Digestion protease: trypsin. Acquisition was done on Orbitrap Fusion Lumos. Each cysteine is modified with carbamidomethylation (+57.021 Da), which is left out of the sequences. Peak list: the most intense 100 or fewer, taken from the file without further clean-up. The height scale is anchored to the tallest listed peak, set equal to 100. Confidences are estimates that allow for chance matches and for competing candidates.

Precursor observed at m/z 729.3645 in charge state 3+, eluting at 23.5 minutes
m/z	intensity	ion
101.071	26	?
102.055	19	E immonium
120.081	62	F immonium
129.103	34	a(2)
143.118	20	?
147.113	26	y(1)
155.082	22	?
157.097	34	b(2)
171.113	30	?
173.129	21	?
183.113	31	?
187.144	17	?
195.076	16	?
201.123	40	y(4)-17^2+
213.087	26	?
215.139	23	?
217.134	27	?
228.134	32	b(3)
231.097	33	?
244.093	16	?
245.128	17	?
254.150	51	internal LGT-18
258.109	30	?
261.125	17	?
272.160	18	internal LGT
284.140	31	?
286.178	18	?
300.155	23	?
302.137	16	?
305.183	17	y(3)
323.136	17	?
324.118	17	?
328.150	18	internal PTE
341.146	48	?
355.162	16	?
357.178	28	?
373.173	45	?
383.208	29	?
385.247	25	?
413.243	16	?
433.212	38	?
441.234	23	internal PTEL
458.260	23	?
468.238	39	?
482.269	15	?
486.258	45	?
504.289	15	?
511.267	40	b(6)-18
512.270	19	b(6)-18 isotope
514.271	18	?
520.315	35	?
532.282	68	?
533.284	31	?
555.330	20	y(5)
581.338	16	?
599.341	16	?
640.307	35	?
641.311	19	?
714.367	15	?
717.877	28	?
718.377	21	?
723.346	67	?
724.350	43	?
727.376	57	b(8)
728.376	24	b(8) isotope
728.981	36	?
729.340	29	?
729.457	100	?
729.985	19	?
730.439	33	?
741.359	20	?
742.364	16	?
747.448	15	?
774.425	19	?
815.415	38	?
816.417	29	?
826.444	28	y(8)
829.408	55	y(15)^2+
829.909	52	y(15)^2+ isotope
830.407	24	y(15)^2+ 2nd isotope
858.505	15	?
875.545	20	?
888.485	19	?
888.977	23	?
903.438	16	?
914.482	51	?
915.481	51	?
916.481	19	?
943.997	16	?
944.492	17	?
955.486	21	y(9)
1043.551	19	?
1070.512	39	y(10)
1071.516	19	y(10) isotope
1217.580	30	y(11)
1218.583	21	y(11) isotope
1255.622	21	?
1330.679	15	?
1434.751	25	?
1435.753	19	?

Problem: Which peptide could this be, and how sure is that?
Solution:
* VGAGPFPTELFDEVGDHLGTK (99%)

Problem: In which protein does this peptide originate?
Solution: Adenylosuccinate synthetase (purA, Q9KNX8), residues 274 to 294.